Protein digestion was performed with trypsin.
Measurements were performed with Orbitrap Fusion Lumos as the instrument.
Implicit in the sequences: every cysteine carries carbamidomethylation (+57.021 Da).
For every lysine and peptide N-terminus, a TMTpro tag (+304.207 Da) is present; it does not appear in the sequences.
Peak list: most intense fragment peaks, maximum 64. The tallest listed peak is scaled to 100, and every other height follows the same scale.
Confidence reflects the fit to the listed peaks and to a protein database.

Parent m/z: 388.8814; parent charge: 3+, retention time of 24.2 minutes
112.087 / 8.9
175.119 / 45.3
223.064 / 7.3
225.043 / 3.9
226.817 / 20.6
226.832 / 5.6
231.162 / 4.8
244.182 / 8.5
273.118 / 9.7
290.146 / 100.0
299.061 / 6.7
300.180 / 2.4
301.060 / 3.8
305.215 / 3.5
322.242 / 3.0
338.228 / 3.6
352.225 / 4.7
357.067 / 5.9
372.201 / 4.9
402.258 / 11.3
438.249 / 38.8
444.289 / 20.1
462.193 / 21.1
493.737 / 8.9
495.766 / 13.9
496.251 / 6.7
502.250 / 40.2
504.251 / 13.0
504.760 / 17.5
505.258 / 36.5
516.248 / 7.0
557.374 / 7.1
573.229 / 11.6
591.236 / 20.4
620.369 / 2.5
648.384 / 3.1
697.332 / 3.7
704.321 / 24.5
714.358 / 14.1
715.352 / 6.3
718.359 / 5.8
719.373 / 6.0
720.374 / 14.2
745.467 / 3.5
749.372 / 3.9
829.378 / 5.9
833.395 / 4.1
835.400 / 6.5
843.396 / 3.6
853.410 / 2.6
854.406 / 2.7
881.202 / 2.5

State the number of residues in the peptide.
A total of 7 residues.

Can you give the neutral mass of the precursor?
First m/z − 1.00728, then × 3: 1163.622 Da.

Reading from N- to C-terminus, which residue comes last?
Arginine, i.e. R.

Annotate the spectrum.
175.119 -> y(1); 290.146 -> y(2); 462.193 -> y(4); 591.236 -> y(5); 704.321 -> y(6); 231.162 -> b(1)^2; 352.225 -> b(3)^2; 438.249 -> b(5)^2; 495.766 -> b(6)^2; 273.118 -> y(2)-17; 573.229 -> y(5)-18; 557.374 -> b(2)-17; 112.087 -> Imm-R-17; 305.215 -> intact tag

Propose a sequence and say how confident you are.
RIEGDDR
How sure: 95%

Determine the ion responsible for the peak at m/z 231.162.
Ion b(1)^2 is the peak at m/z 231.162: the first residue (R), charge 2+.

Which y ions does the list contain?
y1, y2, y4, y5 and y6.